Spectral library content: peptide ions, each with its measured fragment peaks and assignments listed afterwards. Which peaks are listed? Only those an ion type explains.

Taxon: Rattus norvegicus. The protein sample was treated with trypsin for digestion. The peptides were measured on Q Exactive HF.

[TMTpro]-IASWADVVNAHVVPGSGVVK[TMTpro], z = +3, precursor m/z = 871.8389
110.07: I = 46 imm(H),
209.14: I = 3 int(HV-CO),
237.13: I = 4 int(HV),
305.21: I = 5 whole tag,
308.17: I = 3 int(AHV),
323.15: I = 3 int(NAH),
336.20: I = 3 int(HVV),
390.30: I = 3 a1,
398.20: I = 3 int(PGSGV),
418.30: I = 9 b1,
422.21: I = 3 int(VNAH),
451.32: I = 23 y1,
474.30: I = 3 y7++,
489.34: I = 6 b2,
497.27: I = 3 int(PGSGVV),
550.39: I = 12 y2,
576.37: I = 7 b3,
649.46: I = 3 y3,
706.48: I = 6 y4,
762.45: I = 10 b4,
793.51: I = 5 y5,
833.48: I = 10 b5,
850.53: I = 8 y6,
929.57: I = 4 y7-H2O,
947.58: I = 100 y7,
948.51: I = 48 b6,
1046.65: I = 27 y8,
1047.58: I = 41 b7,
1146.65: I = 27 b8,
1260.69: I = 16 b9,
1282.78: I = 6 y10,
1331.73: I = 69 b10,
1440.79: I = 28 a11,
1451.76: I = 5 b11-NH3,
1468.79: I = 56 b11,
1539.86: I = 9 a12,
1550.83: I = 2 b12-NH3,
1567.86: I = 34 b12,
1638.93: I = 4 a13,
1666.92: I = 21 b13
How sure: 0.99

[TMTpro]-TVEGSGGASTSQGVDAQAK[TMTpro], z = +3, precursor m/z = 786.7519
159.08: I = 4 int(AS),
171.08: I = 10 int(ST-H2O),
186.09: I = 5 int(QG),
187.07: I = 5 int(EG),
189.09: I = 5 int(ST),
216.10: I = 12 int(SQ),
272.12: I = 6 int(GVD),
273.12: I = 9 int(SQG),
305.21: I = 10 whole tag,
315.13: I = 4 int(DAQ),
406.26: I = 10 b1,
451.32: I = 72 y1,
505.33: I = 18 b2,
522.36: I = 97 y2,
632.41: I = 11 y3-H2O,
633.39: I = 16 y3-NH3,
634.37: I = 30 b3,
650.42: I = 43 y3,
691.39: I = 17 b4,
721.45: I = 41 y4,
760.42: I = 14 b5-H2O,
778.43: I = 27 b5,
817.44: I = 25 b6-H2O,
819.45: I = 8 y5-NH3,
835.44: I = 22 b6,
836.48: I = 82 y5,
874.46: I = 18 b7-H2O,
892.47: I = 80 b7,
935.51: I = 10 a8,
945.50: I = 11 b8-H2O,
963.51: I = 100 b8,
992.57: I = 37 y7,
1022.55: I = 5 a9,
1032.53: I = 22 b9-H2O,
1050.54: I = 50 b9,
1103.60: I = 5 y8-NH3,
1120.63: I = 5 y8,
1123.59: I = 4 a10,
1133.58: I = 26 b10-H2O,
1151.59: I = 23 b10,
1207.66: I = 7 y9,
1220.61: I = 23 b11-H2O,
1238.62: I = 14 b11,
1348.67: I = 5 b12-H2O,
1366.68: I = 9 b12,
1405.69: I = 13 b13-H2O,
1423.70: I = 69 b13
How sure: 0.99

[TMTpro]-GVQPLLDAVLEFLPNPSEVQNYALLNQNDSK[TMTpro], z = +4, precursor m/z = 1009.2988
120.08: I = 11 imm(F),
212.10: I = 9 int(PN),
243.13: I = 8 int(LE),
413.20: I = 4 int(PSEV),
439.25: I = 26 int(PLLD),
451.32: I = 13 y1,
461.30: I = 4 b2,
510.29: I = 7 int(PLLDA),
525.23: I = 6 int(PNPSE),
538.35: I = 16 y2,
589.36: I = 66 b3,
624.30: I = 6 int(PNPSEV),
653.38: I = 10 y3,
686.42: I = 16 b4,
767.42: I = 17 y4,
771.50: I = 8 a5,
799.50: I = 49 b5,
895.48: I = 10 y5,
912.58: I = 49 b6,
992.50: I = 5 y6-NH3,
1027.61: I = 62 b7,
1098.65: I = 100 b8,
1122.61: I = 22 y7,
1197.72: I = 81 b9,
1235.69: I = 15 y8,
1306.73: I = 17 y9,
1310.80: I = 20 b10,
1439.84: I = 10 b11,
1469.79: I = 6 y10,
1583.83: I = 6 y11,
1711.89: I = 5 y12,
2124.09: I = 10 y16,
2317.15: I = 8 y18-H2O,
2335.18: I = 20 y18
How sure: 0.99